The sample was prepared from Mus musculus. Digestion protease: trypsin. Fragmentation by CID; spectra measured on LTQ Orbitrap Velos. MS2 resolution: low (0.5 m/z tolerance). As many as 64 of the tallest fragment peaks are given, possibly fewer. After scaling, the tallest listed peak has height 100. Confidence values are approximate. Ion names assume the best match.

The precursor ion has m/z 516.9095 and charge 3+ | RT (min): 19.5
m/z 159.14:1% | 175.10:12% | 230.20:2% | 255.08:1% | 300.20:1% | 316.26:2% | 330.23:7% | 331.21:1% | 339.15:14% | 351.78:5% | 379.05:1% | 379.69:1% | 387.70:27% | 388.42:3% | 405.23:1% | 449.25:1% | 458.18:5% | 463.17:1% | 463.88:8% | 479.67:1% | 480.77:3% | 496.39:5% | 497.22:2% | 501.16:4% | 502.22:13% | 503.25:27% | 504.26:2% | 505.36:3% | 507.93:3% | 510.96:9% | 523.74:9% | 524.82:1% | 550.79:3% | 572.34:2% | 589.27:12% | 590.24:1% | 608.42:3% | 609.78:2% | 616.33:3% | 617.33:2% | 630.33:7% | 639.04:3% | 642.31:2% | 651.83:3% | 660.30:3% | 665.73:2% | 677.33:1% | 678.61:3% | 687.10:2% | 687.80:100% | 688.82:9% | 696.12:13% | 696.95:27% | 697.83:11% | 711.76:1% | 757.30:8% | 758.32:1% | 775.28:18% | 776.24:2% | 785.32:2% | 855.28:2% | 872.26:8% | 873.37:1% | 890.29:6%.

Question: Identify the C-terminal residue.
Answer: R, arginine.

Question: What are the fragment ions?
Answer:
mz,ion
175.10,y1
330.23,b4++
387.70,b5++
480.77,b6++
501.16,y3-NH3
503.25,b3
504.26,b3 M+1
510.96,parent-H2O+++
523.74,y7++
589.27,y4
590.24,y4 M+1
609.78,y9++
630.33,b8++
687.80,b9++
775.28,y5
776.24,y5 M+1
890.29,y6

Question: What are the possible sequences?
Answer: {"(tmt)-TGDRDWAC(nem)DR": "very strong"}